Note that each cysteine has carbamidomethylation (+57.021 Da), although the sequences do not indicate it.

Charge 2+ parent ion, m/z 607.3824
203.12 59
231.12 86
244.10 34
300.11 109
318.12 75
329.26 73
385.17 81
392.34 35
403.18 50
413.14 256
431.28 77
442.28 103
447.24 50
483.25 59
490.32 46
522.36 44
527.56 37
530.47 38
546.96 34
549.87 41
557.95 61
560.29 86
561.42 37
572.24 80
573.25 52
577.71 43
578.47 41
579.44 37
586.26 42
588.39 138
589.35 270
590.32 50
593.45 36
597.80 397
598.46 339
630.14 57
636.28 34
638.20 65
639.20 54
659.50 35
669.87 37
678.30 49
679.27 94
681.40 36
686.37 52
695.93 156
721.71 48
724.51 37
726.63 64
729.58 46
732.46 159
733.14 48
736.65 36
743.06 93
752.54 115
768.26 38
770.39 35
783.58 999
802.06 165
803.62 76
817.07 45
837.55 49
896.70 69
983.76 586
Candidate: VMSIPTLLVLK
How sure: 0.99
Modifications: none | Explained intensity: 43% | Bonds covered: 3 of 10 | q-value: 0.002 | Observed mass: 1212.750 Da | Peptide ends: one end was not made by the enzyme
Matched peaks:
| m/z | ion |
|---|---|
| 783.58 | y7 |
| 392.34 | y7^2 |
| 896.70 | y8 |
| 983.76 | y9 |
| 231.12 | b2 |
| 318.12 | b3 |
| 431.28 | b4 |
| 300.11 | b3-H2O |
| 413.14 | b4-H2O |
| 724.51 | b7-H2O |
| 837.55 | b8-H2O |
| 203.12 | a2 |
| 598.46 | p-H2O^2 |

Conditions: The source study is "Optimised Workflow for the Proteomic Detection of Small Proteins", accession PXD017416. The sample was prepared from Bacillus subtilis subsp. subtilis str. 168. Conditions of this sample: strain: 168 trp+; material: cells (intracellular proteins); extract: Lys-C digest; method: LTQ Orbitrap Elite, CID. The data were collected using CID fragmentation. Fragment tolerance: 0.5 m/z.